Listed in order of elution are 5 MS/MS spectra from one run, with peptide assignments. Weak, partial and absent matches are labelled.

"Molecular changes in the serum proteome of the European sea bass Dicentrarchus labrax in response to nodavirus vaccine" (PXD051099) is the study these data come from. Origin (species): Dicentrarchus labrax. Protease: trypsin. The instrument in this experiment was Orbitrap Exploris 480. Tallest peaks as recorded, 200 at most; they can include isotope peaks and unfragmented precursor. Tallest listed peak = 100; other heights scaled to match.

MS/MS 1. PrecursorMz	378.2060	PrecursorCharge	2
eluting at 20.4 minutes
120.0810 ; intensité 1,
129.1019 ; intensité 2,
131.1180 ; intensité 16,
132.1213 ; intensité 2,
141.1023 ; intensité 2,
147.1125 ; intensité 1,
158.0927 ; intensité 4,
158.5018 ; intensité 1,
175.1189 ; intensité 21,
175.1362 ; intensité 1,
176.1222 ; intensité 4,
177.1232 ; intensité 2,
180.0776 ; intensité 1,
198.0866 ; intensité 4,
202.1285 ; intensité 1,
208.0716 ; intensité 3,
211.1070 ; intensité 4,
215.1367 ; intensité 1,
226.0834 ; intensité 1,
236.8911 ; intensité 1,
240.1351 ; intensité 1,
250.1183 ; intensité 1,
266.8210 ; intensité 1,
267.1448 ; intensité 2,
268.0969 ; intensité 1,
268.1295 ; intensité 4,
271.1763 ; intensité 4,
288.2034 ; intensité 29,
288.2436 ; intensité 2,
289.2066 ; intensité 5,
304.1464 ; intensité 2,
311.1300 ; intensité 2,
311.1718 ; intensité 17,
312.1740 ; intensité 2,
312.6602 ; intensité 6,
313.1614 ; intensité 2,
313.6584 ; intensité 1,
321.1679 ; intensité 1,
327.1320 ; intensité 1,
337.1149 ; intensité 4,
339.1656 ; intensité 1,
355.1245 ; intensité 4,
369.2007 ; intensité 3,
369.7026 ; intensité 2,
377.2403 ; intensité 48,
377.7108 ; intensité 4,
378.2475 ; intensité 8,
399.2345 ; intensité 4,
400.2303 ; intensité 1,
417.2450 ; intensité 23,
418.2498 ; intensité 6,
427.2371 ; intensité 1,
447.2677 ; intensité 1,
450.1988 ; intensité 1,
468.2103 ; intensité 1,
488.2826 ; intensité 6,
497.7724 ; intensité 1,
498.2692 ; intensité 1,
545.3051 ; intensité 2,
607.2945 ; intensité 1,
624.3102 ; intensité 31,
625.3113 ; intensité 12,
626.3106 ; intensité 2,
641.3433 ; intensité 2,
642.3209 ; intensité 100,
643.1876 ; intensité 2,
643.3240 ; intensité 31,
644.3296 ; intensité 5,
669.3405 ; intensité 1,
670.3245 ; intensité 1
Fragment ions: y1-NH3 = 158.0927 | y1 = 175.1189 | y1 13C = 176.1222 | b2 = 211.1070 | internal-N(-17.03)GA = 226.0834 | a3 = 240.1351 | b3-H2O = 250.1183 | b3 = 268.1295 | y2-NH3 = 271.1763 | y2 = 288.2034 | y2 13C = 289.2066 | a4 = 311.1718 | a4 13C = 312.1740 | y6-H2O^2+ = 312.6602 | y6-H2O^2+ 13C = 313.1614 | b4 = 339.1656 | internal-N(-17.03)GAE = 355.1245 | precursor-H2O^2+ = 369.2007 | precursor-H2O^2+ 13C = 369.7026 | y3-H2O = 399.2345 | y3 = 417.2450 | y3 13C = 418.2498 | b5-H2O = 450.1988 | b5 = 468.2103 | y4 = 488.2826 | y5 = 545.3051 | y6-H2O = 624.3102 | y6-H2O 13C = 625.3113 | y6-H2O 13C2 = 626.3106 | y6 = 642.3209 | y6 13C = 643.3240 | y6 13C2 = 644.3296
Candidates, best first:
  IN(-17.03)GAEIR (prob. 60%)
  LN(-17.03)GAEIR (prob. 15%)
  another sequence or form (prob. 25%)

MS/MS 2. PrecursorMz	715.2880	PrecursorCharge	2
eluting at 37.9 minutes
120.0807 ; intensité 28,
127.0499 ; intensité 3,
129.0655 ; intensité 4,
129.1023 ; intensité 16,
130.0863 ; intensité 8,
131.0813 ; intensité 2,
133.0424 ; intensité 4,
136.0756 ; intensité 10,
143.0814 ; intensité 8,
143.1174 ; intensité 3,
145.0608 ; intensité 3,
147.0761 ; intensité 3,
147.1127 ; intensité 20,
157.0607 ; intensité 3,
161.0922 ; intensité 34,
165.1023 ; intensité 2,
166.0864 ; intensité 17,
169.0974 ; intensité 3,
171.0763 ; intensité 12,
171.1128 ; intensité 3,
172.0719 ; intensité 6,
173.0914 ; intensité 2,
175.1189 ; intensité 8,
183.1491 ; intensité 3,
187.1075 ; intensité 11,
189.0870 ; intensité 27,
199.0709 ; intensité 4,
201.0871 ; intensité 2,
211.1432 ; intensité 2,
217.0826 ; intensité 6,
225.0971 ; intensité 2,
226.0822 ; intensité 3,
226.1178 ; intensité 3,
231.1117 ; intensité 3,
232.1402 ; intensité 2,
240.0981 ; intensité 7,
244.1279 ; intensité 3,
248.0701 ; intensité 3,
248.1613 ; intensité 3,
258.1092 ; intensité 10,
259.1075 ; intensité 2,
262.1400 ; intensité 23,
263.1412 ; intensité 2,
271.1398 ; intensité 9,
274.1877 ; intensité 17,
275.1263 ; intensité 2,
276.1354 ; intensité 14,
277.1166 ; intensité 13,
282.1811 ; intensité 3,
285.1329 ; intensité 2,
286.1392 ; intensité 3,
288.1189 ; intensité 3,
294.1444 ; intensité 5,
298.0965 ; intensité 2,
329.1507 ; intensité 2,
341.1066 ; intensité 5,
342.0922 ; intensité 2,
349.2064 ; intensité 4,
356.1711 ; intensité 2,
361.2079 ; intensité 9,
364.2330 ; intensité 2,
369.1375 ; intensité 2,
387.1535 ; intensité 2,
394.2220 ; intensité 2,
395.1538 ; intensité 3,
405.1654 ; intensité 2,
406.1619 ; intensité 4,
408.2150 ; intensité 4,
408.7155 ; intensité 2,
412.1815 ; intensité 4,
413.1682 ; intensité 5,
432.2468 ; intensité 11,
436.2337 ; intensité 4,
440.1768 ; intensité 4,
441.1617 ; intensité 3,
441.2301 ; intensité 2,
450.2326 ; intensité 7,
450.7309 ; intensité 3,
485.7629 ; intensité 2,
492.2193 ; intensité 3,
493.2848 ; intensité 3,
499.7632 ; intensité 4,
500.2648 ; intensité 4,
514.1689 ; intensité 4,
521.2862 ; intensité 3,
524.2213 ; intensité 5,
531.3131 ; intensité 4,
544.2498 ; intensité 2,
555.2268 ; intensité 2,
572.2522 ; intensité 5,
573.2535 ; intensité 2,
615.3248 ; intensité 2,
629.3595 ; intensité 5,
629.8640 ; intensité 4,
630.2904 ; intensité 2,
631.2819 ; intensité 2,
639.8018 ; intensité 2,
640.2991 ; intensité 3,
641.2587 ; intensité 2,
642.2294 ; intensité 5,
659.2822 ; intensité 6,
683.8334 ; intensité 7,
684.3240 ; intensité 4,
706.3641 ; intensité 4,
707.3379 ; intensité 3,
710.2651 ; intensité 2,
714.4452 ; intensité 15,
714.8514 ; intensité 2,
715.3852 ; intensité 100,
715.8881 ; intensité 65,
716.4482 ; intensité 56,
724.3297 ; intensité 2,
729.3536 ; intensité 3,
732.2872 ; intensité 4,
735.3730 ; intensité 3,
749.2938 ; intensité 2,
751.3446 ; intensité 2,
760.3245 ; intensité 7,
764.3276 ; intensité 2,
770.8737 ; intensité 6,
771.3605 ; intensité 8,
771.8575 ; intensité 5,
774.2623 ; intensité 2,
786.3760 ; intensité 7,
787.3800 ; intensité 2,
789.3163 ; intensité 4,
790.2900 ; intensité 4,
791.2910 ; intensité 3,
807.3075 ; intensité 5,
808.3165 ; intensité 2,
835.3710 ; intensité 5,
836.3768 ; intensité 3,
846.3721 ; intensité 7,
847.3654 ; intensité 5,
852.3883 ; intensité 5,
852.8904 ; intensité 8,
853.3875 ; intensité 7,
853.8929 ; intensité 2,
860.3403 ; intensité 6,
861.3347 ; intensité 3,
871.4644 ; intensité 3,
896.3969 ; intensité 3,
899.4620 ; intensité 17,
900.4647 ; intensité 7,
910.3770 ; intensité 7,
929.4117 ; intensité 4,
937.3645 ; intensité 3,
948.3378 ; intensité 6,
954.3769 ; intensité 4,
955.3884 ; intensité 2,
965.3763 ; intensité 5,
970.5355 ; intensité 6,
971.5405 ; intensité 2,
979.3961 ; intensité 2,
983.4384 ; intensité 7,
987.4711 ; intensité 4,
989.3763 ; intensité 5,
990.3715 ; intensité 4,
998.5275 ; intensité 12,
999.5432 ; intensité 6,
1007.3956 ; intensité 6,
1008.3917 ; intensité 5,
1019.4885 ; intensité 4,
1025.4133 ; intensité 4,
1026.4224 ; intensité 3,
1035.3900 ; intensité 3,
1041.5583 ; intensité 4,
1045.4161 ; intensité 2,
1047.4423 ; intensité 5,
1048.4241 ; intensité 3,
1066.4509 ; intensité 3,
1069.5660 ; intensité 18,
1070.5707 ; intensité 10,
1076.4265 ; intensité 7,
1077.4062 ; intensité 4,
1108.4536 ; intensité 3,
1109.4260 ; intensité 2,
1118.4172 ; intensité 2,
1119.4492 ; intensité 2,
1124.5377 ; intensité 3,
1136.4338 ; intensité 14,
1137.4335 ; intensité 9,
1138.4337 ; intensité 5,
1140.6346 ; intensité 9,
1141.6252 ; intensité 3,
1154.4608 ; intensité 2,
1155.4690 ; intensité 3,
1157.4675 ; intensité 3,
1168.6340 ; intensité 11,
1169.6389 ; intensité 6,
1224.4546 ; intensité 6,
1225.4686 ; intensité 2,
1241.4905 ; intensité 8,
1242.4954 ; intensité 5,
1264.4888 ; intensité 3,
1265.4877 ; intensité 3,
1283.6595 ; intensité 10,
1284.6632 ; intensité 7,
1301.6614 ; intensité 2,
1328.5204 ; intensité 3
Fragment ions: F immonium = 120.0807 | C(cam) immonium = 133.0424 | a2 = 161.0922 | y1 = 166.0864 | b2-H2O = 171.0763 | b2 = 189.0870 | b3-H2O = 258.1092 | y2-H2O = 276.1354 | y2-NH3 = 277.1166 | internal-SEA = 288.1189 | y2 = 294.1444 | internal-AFH = 356.1711 | b4-H2O = 387.1535 | y6-H2O^2+ = 395.1538 | b4 = 405.1654 | y3-NH3 = 406.1619 | internal-HSC(+57.02)E = 514.1689 | b7 = 760.3245 | y6 = 807.3075 | y6 13C = 808.3165 | y7 = 954.3769 | y7 13C = 955.3884 | a9 = 979.3961 | b9-H2O = 989.3763 | b9-H2O 13C = 990.3715 | b9 = 1007.3956 | b9 13C = 1008.3917 | y8 = 1025.4133 | y8 13C = 1026.4224 | b10-H2O = 1118.4172 | b10 = 1136.4338 | b10 13C = 1137.4335 | b10 13C2 = 1138.4337 | y9 = 1154.4608 | y9 13C = 1155.4690 | y10-NH3 = 1224.4546 | y10-NH3 13C = 1225.4686 | y10 = 1241.4905 | y10 13C = 1242.4954 | b11 = 1264.4888 | b11 13C = 1265.4877 | y11 = 1328.5204
Candidates, best first:
  TSSEAFHSC(+57.02)EQF (prob. 99%)

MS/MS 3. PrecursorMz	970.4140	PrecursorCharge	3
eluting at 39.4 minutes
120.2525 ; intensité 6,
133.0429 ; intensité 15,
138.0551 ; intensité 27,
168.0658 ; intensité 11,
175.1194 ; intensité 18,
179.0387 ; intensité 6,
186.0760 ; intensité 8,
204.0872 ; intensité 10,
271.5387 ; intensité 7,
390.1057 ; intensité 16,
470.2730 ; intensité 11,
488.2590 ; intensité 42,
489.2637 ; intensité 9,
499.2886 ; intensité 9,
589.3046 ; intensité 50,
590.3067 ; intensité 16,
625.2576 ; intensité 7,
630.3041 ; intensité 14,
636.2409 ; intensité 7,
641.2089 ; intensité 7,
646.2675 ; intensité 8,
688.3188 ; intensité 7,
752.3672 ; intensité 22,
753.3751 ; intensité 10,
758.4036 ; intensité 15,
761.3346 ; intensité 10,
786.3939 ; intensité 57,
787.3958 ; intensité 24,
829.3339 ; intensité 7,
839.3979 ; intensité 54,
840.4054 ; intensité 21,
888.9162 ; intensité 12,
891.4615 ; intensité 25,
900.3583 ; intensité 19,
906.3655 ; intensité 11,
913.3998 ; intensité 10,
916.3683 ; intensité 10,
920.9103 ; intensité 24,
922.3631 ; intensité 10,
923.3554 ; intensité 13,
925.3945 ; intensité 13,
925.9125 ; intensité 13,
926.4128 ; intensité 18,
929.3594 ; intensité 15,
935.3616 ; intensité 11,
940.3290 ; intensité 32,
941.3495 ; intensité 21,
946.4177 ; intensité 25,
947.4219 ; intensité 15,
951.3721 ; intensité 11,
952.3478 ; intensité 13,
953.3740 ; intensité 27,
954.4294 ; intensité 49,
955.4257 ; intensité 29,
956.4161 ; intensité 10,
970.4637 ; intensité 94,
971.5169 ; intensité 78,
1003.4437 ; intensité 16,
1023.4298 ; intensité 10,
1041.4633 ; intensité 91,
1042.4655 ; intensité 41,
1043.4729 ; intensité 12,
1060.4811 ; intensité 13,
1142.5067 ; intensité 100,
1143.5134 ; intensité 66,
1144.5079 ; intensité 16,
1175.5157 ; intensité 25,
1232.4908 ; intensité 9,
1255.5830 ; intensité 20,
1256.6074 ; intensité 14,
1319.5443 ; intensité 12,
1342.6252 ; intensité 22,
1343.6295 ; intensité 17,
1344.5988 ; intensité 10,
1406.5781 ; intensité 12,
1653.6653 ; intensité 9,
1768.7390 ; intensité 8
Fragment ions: C(cam) immonium = 133.0429 | y1 = 175.1194 | internal-C(+57.02)GGD = 390.1057 | b4 = 470.2730 | y5 = 488.2590 | y5 13C = 489.2637 | y6 = 589.3046 | y6 13C = 590.3067 | b5 = 630.3041 | y7 = 752.3672 | y7 13C = 753.3751 | a7 = 758.4036 | b7 = 786.3939 | b7 13C = 787.3958 | y8 = 839.3979 | y8 13C = 840.4054 | y18-NH3^2+ = 916.3683 | b18-H2O^2+ = 925.3945 | b8 = 946.4177 | b8 13C = 947.4219 | y9 = 954.4294 | y9 13C = 955.4257 | b9 = 1003.4437 | y10 = 1041.4633 | y10 13C = 1042.4655 | y10 13C2 = 1043.4729 | b10 = 1060.4811 | y11 = 1142.5067 | y11 13C = 1143.5134 | y11 13C2 = 1144.5079 | y12 = 1255.5830 | b13 = 1319.5443 | y13 = 1342.6252 | y13 13C = 1343.6295 | b14 = 1406.5781 | b16 = 1653.6653
Candidates, best first:
  VRDVC(+57.02)GVC(+57.02)GGDGSSC(+57.02)SLTSDSYTGGQAR picked at isotope +1 (prob. 99%)

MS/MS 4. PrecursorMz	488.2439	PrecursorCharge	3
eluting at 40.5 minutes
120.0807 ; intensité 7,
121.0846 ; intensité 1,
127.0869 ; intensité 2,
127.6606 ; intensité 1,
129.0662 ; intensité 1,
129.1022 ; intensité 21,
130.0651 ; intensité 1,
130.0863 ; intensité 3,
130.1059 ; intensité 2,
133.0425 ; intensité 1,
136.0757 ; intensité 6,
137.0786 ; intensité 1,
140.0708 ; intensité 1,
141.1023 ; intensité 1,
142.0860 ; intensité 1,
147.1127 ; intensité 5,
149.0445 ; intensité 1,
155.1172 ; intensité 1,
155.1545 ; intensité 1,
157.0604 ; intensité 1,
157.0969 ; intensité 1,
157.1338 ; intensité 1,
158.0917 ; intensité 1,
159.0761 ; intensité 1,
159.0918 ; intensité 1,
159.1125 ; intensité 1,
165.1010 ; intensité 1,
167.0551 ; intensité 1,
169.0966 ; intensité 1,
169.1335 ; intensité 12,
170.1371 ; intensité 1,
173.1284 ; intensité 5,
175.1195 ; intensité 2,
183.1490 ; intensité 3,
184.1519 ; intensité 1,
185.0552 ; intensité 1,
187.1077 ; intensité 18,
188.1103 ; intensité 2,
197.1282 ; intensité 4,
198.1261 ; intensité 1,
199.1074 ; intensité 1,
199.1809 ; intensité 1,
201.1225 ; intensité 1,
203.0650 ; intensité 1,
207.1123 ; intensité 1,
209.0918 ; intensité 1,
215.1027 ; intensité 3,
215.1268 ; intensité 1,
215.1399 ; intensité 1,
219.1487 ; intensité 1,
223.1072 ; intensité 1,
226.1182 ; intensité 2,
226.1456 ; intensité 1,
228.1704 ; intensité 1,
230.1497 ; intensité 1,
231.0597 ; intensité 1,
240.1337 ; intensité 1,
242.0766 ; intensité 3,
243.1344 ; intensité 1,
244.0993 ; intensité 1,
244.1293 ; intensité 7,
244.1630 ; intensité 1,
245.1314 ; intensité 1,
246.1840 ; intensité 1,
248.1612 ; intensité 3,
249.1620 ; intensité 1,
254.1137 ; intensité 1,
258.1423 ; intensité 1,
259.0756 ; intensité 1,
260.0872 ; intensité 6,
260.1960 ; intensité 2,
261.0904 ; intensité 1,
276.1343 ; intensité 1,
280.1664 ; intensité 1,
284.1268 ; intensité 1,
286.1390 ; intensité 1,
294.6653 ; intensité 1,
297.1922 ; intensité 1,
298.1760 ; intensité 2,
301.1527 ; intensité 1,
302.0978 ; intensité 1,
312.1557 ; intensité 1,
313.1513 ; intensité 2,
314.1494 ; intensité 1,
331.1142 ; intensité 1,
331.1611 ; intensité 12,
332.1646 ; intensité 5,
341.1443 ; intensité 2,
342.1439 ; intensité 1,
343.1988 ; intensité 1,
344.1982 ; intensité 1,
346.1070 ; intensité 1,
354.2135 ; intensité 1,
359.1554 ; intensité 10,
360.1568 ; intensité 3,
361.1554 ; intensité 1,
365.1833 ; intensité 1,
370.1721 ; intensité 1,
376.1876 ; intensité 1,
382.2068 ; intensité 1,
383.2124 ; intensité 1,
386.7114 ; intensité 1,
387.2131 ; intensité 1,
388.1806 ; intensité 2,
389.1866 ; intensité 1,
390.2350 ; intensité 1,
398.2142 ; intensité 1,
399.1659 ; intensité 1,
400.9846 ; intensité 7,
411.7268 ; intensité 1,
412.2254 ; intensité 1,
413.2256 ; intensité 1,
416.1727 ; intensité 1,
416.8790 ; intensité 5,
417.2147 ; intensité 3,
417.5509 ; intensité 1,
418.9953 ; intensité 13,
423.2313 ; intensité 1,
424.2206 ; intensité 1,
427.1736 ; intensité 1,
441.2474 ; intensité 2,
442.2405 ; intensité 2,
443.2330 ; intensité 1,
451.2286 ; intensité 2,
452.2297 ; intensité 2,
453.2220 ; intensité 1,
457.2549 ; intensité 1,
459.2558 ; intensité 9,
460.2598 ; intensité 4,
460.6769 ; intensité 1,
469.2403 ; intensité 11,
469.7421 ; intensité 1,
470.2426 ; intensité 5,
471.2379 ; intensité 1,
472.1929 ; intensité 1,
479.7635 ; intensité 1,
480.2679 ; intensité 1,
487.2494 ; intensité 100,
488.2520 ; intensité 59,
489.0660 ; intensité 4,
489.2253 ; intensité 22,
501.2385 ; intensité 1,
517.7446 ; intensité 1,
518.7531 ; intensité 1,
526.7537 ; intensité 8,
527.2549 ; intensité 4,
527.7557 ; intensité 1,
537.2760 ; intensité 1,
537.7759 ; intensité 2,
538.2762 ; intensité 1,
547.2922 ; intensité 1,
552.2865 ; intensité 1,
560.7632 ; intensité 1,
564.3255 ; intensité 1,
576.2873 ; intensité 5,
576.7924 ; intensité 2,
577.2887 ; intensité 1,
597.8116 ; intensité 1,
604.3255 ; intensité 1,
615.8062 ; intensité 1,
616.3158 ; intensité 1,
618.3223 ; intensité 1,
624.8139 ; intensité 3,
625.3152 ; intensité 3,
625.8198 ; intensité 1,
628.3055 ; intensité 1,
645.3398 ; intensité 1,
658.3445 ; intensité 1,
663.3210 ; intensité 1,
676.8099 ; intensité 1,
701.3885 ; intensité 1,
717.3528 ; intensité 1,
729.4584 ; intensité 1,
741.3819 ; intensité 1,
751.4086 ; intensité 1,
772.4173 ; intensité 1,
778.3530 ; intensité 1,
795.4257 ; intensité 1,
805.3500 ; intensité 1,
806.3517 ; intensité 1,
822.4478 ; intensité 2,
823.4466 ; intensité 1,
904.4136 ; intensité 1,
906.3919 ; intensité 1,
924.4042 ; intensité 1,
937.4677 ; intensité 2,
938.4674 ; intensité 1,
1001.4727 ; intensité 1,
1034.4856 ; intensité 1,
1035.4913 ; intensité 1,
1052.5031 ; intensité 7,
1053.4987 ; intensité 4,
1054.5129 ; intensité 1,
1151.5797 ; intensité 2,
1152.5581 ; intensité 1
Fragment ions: F immonium = 120.0807 | F immonium 13C = 121.0846 | y1-H2O = 129.1022 | y1-NH3 = 130.0863 | y1-H2O 13C = 130.1059 | y1 = 147.1127 | a2 = 187.1077 | a2 13C = 188.1103 | b2 = 215.1027 | y2-H2O = 230.1497 | y2 = 248.1612 | y2 13C = 249.1620 | internal-N(+0.98)DA = 302.0978 | b3 = 312.1557 | y7^2+ = 411.7268 | y7^2+ 13C = 412.2254 | y11^3+ = 416.8790 | y11^3+ 13C = 417.2147 | y11^3+ 13C2 = 417.5509 | y8^2+ = 469.2403 | y8^2+ 13C = 469.7421 | y9-H2O^2+ = 517.7446 | y9^2+ = 526.7537 | y9^2+ 13C = 527.2549 | y9^2+ 13C2 = 527.7557 | y10^2+ = 576.2873 | y10^2+ 13C = 576.7924 | y10^2+ 13C2 = 577.2887 | y11-H2O^2+ = 615.8062 | y11^2+ = 624.8139 | y11^2+ 13C = 625.3152 | y11^2+ 13C2 = 625.8198 | y6 = 751.4086 | y7 = 822.4478 | y7 13C = 823.4466 | y8 = 937.4677 | y8 13C = 938.4674 | y9-H2O = 1034.4856 | y9-H2O 13C = 1035.4913 | y9 = 1052.5031 | y9 13C = 1053.4987
Candidates, best first:
  DVPVN(+0.98)DAFRAETK (prob. 99%)

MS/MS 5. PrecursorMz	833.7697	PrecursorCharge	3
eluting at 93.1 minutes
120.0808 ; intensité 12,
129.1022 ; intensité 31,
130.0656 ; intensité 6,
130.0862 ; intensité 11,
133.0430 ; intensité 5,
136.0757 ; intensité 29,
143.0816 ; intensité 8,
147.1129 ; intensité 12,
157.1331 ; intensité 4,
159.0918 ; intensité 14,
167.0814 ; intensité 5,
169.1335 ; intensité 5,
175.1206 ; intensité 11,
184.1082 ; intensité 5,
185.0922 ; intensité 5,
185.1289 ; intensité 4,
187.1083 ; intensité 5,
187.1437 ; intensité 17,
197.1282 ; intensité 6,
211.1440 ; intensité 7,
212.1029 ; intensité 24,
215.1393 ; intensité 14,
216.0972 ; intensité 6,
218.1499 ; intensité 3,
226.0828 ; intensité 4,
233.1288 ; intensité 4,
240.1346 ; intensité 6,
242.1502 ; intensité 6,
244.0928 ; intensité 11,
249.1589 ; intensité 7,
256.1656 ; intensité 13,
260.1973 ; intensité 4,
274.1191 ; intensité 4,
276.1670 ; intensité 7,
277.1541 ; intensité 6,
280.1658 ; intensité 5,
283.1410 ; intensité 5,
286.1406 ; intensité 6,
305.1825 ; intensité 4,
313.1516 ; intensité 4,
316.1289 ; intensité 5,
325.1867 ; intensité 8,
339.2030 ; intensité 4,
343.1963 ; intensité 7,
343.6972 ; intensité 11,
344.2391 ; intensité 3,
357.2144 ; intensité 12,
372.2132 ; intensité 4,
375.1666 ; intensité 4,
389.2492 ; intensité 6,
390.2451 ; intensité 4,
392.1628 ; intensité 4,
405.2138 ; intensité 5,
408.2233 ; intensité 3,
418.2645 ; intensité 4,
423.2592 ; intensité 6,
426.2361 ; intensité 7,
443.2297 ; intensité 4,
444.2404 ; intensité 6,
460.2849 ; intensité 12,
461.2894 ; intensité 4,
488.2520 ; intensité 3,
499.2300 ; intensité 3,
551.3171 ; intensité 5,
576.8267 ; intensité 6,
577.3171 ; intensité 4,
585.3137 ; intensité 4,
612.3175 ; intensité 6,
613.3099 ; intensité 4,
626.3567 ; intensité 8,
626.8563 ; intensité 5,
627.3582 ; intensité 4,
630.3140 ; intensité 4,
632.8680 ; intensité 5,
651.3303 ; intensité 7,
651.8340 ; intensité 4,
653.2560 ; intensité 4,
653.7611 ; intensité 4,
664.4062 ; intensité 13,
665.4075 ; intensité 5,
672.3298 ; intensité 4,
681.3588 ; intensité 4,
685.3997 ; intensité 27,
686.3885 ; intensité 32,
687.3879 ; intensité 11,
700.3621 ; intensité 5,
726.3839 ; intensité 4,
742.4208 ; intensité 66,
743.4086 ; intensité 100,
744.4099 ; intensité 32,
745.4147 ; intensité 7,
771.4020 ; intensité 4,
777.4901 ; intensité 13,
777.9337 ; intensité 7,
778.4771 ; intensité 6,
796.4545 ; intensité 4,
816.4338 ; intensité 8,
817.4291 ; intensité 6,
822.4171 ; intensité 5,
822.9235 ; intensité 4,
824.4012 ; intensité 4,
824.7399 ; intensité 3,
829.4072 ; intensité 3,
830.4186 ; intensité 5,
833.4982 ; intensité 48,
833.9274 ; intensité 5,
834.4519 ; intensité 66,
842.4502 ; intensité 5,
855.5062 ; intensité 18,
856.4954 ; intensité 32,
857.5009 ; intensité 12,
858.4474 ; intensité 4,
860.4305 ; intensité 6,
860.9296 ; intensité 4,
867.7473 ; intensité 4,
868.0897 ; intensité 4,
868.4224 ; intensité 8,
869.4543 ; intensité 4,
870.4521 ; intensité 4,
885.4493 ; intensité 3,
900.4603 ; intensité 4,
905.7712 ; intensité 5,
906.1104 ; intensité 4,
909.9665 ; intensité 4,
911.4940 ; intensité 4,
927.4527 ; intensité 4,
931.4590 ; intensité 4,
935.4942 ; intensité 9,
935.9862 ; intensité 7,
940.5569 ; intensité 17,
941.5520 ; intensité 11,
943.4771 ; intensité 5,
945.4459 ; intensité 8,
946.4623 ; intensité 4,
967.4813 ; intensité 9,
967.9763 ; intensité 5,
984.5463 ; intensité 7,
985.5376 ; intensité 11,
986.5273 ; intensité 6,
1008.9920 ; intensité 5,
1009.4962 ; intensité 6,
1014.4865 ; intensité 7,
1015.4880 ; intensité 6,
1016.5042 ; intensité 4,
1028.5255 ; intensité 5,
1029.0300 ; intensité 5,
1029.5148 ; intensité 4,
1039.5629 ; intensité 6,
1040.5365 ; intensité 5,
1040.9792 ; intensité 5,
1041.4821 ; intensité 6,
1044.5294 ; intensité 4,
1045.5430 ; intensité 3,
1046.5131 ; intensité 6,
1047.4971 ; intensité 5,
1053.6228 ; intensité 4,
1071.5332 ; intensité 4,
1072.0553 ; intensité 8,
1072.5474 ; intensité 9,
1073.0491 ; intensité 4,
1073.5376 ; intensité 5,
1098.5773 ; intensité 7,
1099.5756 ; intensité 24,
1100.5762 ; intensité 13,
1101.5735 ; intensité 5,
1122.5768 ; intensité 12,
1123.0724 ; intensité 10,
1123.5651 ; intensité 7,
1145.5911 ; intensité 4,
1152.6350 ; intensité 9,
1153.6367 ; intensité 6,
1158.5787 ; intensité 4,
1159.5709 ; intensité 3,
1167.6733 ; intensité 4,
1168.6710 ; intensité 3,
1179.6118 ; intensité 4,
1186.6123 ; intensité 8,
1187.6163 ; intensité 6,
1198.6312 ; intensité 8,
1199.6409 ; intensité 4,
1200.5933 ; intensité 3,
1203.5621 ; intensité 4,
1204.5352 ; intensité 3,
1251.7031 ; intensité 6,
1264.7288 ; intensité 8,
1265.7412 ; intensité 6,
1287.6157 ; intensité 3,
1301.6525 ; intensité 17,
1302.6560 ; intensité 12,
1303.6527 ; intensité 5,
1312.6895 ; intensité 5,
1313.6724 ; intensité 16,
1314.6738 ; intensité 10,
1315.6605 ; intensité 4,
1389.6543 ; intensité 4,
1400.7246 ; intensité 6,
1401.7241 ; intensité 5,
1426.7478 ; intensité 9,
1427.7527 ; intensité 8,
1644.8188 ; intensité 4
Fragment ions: b2 = 143.0816 | W immonium = 159.0918 | y1 = 175.1206 | b3 = 256.1656 | y2 = 276.1670 | internal-GPQ = 283.1410 | b4-H2O = 339.2030 | b4 = 357.2144 | internal-TSW = 375.1666 | y3 = 389.2492 | b5-H2O = 426.2361 | b5 = 444.2404 | y4 = 460.2849 | y4 13C = 461.2894 | internal-ITSW = 488.2520 | b6-H2O = 612.3175 | b11^2+ = 651.3303 | b11^2+ 13C = 651.8340 | y6 = 685.3997 | y7 = 742.4208 | y14^2+ = 777.9337 | y15^2+ = 842.4502 | y8 = 855.5062 | y16^2+ = 935.4942 | b8 = 945.4459 | y9 = 984.5463 | y17^2+ = 1028.5255 | y17^2+ 13C = 1029.0300 | a9 = 1045.5430 | b19-NH3^2+ = 1047.4971 | y18^2+ = 1072.0553 | b9 = 1073.5376 | y10 = 1099.5756 | y10 13C = 1100.5762 | y10 13C2 = 1101.5735 | y19^2+ = 1122.5768 | y19^2+ 13C = 1123.0724 | y19^2+ 13C2 = 1123.5651 | b10 = 1186.6123 | b10 13C = 1187.6163 | y11 = 1198.6312 | y11 13C = 1199.6409 | b11 = 1301.6525 | b11 13C = 1302.6560 | b11 13C2 = 1303.6527 | y12 = 1313.6724 | y12 13C = 1314.6738 | b12 = 1400.7246 | b12 13C = 1401.7241 | y13 = 1426.7478 | y13 13C = 1427.7527
Candidates, best first:
  AAITSWWEKIDVN(+0.98)EIGPQALTR (prob. 70%)
  AAITSWWEKIDVNEIGPQ(+0.98)ALTR (prob. 25%)